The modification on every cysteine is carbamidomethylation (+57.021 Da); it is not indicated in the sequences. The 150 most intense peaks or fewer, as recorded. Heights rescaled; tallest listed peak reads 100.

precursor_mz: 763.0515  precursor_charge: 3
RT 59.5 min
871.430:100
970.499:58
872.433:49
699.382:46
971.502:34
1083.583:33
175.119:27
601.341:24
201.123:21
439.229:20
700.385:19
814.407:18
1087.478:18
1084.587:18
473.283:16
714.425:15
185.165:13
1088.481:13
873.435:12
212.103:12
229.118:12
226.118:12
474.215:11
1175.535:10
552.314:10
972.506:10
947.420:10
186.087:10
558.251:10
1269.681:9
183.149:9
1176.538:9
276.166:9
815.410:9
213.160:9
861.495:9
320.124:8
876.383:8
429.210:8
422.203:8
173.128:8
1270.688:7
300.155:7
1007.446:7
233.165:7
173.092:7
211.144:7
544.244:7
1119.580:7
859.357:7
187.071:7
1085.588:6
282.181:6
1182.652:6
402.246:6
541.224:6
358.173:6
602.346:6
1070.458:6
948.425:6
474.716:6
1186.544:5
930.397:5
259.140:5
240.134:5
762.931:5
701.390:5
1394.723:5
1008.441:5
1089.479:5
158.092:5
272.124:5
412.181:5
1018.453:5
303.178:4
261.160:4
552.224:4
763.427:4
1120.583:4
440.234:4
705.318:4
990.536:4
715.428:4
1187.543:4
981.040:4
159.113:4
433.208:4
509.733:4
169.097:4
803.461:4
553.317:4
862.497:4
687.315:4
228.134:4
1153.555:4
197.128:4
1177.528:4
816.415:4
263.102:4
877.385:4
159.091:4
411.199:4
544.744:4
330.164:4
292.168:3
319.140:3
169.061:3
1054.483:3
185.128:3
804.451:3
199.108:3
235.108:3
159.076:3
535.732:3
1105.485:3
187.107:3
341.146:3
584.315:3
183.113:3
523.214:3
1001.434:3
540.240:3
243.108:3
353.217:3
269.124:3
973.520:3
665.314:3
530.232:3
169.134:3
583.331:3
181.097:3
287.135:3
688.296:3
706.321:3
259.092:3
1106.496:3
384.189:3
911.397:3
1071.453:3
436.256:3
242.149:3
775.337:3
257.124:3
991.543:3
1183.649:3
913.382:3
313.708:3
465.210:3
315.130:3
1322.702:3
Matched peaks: y1-NH3 at 158.092; int AS at 159.076; int SV-CO at 159.113; int SV-H2O at 169.097; b2 at 173.092; y1 at 175.119; int VL-CO at 185.165; int AN at 186.087; int SV at 187.107; int VL at 213.160; b3-H2O at 226.118; int FI-CO at 233.165; int DF-CO at 235.108; int GNA at 243.108; int ANA at 257.124; y2-NH3 at 259.140; int FI at 261.160; int DF at 263.102; int TAN-H2O at 269.124; int VGD at 272.124; y2 at 276.166; int TAN at 287.135; int NAE at 315.130; int FGN at 319.140; int GDF at 320.124; b4-NH3 at 341.146; b4 at 358.173; b5-H2O at 411.199; b5-NH3 at 412.181; y3-NH3 at 422.203; b5 at 429.210; int GDFI at 433.208; y3 at 439.229; y3 M+1 at 440.234; b6-H2O at 540.240; b6-NH3 at 541.224; y4 at 552.314; y4 M+1 at 553.317; b6 at 558.251; b7-H2O at 687.315; b7-NH3 at 688.296; y5 at 699.382; y5 M+1 at 700.385; y5 M+2 at 701.390; b7 at 705.318; b7 M+1 at 706.321; y6 at 814.407; y6 M+1 at 815.410; y6 M+2 at 816.415; b9-NH3 at 859.357; y7 at 871.430; y7 M+1 at 872.433; y7 M+2 at 873.435; b9 at 876.383; b9 M+1 at 877.385; b10-NH3 at 930.397; b10 at 947.420; b10 M+1 at 948.425; y8 at 970.499; y8 M+1 at 971.502; y8 M+2 at 972.506; b11-NH3 at 1001.434; b11 at 1018.453; y9 at 1083.583; y9 M+1 at 1084.587; y9 M+2 at 1085.588; b12-H2O at 1087.478; b12-H2O M+1 at 1088.481; b12-H2O M+2 at 1089.479; b12 at 1105.485; b12 M+1 at 1106.496; y10 at 1182.652; y10 M+1 at 1183.649; b13-H2O at 1186.544; b13-H2O M+1 at 1187.543; y11 at 1269.681; y11 M+1 at 1270.688; y12-H2O at 1322.702; y13-NH3 at 1394.723
Best match: ATANAEFGNAASVLVGDFIYTR
Estimated confidence: 99%
Other candidates: nothing close
Modifications: none | Monoisotopic mass: 2286.1281 Da | Precursor mass error: +2.0 ppm | Share of listed intensity explained: 68% | Bond coverage: 18 of 21 | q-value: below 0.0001 | Protein match: Octaprenyl diphosphate synthase (ispB, B6EL40)

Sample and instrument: The analysed material came from Aliivibrio salmonicida LFI1238. Conditions of this sample: strain: LFI1238; medium: minimal medium with 1% beta-chitin as sole carbon source; time: mid-exponential phase. The enzyme used for digestion was trypsin. The measurements used Q Exactive as the mass spectrometer and HCD for fragmentation.